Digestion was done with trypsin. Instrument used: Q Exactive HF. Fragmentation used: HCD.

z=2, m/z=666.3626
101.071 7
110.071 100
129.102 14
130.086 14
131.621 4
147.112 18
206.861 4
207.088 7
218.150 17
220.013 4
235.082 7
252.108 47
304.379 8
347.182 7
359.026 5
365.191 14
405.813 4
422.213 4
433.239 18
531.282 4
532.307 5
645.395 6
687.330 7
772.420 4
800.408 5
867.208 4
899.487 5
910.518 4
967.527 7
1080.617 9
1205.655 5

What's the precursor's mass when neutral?
Multiplying (m/z − 1.00728) by 2 gives a neutral mass of 1330.711 Da.

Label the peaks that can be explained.
147.112 = y1; 218.150 = y2; 433.239 = y4; 532.307 = y5; 645.395 = y6; 967.527 = y9; 1080.617 = y10; 252.108 = b2; 365.191 = b3; 422.213 = b4; 687.330 = b6; 800.408 = b7; 899.487 = b8; 129.102 = y1-18; 130.086 = y1-17; 235.082 = b2-17; 347.182 = b3-18; 772.420 = a7; 101.071 = immonium Q; 110.071 = immonium H

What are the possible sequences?
HNIGHQIVSQAK
ID confidence: very high

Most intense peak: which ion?
The peak at m/z 110.071 comes from immonium H, that is, the immonium ion of histidine.

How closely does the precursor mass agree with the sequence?
The m/z calculates to 666.3626, so the error is 0.0 ppm.

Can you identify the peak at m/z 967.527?
m/z 967.527 corresponds to y9, i.e. the last 9 residues (GHQIVSQAK), charge 1+.

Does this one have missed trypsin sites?
No site was missed.